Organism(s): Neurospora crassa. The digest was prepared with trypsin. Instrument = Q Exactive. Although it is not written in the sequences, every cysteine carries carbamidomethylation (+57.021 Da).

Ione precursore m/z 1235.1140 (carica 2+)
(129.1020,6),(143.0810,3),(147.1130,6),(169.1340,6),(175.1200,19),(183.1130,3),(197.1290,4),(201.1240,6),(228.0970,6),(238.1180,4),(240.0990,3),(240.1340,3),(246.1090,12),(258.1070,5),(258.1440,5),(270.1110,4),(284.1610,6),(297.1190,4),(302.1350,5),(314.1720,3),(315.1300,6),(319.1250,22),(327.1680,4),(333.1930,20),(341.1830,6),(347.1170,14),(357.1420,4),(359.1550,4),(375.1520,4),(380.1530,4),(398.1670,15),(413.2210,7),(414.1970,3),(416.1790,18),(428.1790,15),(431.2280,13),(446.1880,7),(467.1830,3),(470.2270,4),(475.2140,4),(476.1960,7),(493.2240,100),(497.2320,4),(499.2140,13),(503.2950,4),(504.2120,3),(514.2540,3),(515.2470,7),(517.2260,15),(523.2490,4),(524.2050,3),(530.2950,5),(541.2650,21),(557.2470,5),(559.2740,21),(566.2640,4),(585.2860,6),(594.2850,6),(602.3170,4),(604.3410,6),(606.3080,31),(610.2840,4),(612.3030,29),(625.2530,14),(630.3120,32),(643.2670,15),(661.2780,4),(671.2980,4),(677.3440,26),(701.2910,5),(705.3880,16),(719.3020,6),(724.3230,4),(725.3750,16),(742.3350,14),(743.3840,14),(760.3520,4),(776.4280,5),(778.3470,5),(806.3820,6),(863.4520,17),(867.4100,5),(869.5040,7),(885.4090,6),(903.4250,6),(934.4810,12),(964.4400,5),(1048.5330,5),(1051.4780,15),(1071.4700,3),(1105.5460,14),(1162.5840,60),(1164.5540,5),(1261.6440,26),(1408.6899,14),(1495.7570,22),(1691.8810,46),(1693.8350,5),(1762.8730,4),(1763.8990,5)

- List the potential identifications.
  VTGSSTSSAPVSFVGGNASATTNTLR 99%

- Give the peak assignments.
  175.1200 y1
183.1130 b2-H2O
201.1240 b2
228.0970 internal TGS-H2O
240.1340 b3-H2O
246.1090 internal TGS
258.1440 b3
284.1610 internal PVS
327.1680 b4-H2O
414.1970 b5-H2O
431.2280 internal PVSF
503.2950 y4
515.2470 b6-H2O
530.2950 internal PVSFV
604.3410 y5
705.3880 y6
760.3520 b9-H2O
776.4280 y7
778.3470 b9
863.4520 y8
934.4810 y9
1048.5330 y10
1105.5460 y11
1162.5840 y12
1261.6440 y13
1408.6899 y14
1495.7570 y15
1691.8810 y17
1693.8350 b19
1762.8730 y18

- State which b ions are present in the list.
  b2, b3, b9 and b19.

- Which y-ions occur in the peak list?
  y1, y4, y5, y6, y7, y8, y9, y10, y11, y12, y13, y14, y15, y17 and y18.

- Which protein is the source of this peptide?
  Cullin binding protein CanA (NCU08875, V5IKW9), residues 577 to 602.

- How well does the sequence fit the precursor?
  Computed m/z 1235.1144, giving -0.3 ppm error.